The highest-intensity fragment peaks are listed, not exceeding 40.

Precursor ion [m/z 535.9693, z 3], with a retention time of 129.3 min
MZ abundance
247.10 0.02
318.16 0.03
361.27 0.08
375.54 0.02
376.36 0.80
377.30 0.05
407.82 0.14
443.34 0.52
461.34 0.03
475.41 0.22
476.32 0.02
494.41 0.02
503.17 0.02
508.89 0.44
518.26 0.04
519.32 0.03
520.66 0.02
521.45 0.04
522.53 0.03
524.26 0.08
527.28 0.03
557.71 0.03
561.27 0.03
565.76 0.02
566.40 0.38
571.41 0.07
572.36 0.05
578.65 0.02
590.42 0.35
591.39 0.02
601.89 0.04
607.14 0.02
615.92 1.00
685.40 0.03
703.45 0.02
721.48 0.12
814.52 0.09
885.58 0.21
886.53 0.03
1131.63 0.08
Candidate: (tmt)-DLINEAMDVK(tmt) (confidence 99%)
Elemental formula: C64[13C]8H122N14[15N]2O22S; Mass error: +0.7 ppm; Bond coverage: 7 of 9; Protein match: Serine/threonine-protein kinase 4 (STK4, Q13043); Location: 292-301; Organism: Homo sapiens; Neutral mass: 1604.886 Da; Order taken from the database: D1-I3
Explained peaks: 376.36 y1 | 475.41 y2 | 590.42 y3 | 721.48 y4 | 361.27 y4(2+) | 461.34 y6(2+) | 518.26 y7(2+) | 571.41 b3 | 685.40 b4 | 814.52 b5 | 407.82 b5(2+) | 885.58 b6 | 443.34 b6(2+) | 508.89 b7(2+) | 1131.63 b8 | 566.40 b8(2+) | 615.92 b9(2+) | 703.45 y4-H2O | 377.30 y1 iso1 | 476.32 y2 iso1 | 591.39 y3 iso1 | 886.53 b6 iso1

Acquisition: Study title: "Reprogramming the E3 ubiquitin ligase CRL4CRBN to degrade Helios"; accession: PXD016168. Organism of origin: Homo sapiens. Recorded for this sample: run type: fraction series; strain: Jurkat; material: cells; health: T-cell acute lymphoblastic leukemia cell line; time: 4 hours; tmt channels: vehicle (DMSO) x3, ALV1 1 µM, ALV2 1 µM; fraction: 11. Digested with trypsin. Setup: Orbitrap Fusion Lumos, CID. The fragment scans are low resolution (about ±0.5 m/z).